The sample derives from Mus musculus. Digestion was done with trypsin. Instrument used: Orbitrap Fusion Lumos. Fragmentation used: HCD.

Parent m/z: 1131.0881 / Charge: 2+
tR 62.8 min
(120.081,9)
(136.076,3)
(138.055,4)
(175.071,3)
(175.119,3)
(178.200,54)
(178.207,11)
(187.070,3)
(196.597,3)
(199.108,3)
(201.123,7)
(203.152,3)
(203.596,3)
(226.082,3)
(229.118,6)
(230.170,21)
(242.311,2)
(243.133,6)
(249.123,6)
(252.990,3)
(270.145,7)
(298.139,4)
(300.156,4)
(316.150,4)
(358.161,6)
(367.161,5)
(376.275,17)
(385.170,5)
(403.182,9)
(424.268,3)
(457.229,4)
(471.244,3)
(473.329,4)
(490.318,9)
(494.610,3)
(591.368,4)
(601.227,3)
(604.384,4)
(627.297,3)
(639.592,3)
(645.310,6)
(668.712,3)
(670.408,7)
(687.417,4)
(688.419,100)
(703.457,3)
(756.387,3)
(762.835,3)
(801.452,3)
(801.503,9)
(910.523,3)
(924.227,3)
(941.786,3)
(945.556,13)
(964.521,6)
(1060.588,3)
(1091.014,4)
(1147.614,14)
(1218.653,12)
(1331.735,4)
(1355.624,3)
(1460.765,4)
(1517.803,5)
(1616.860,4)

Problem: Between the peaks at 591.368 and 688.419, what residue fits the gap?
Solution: It works out to 97.051, which fits proline (P) (residue mass 97.053).

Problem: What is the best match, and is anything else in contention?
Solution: SSLDLEVGEIASDGSIPTNK(+229.16), secure

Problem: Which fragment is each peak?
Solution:
376.275 → y1 +K(+229.16)
490.318 → y2 +N
591.368 → y3 +T
688.419 → y4 +P
801.503 → y5 +I
945.556 → y7 +GS
1060.588 → y8 +D
1147.614 → y9 +S
1218.653 → y10 +A
1331.735 → y11 +I
1517.803 → y13 +GE
1616.860 → y14 +V
175.071 → b2 +SS
403.182 → b4 +LD
645.310 → b6 +LE
670.408 → y4-18
270.145 → b3-18
385.170 → b4-18
627.297 → b6-18
1355.624 → b14-18
187.070 → internal GE
199.108 → internal PT
201.123 → internal SL
229.118 → internal LD
243.133 → internal LE
298.139 → internal SLD-18
300.156 → internal GEI
316.150 → internal SLD
358.161 → internal DLE
457.229 → internal DLEV
471.244 → internal LDLE
230.170 → cleaved tag

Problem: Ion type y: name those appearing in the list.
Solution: y1, y2, y3, y4, y5, y7, y8, y9, y10, y11, y13 and y14.

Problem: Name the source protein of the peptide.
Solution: Intermembrane lipid transfer protein VPS13C (Vps13c, Q8BX70), residues 2873 to 2892.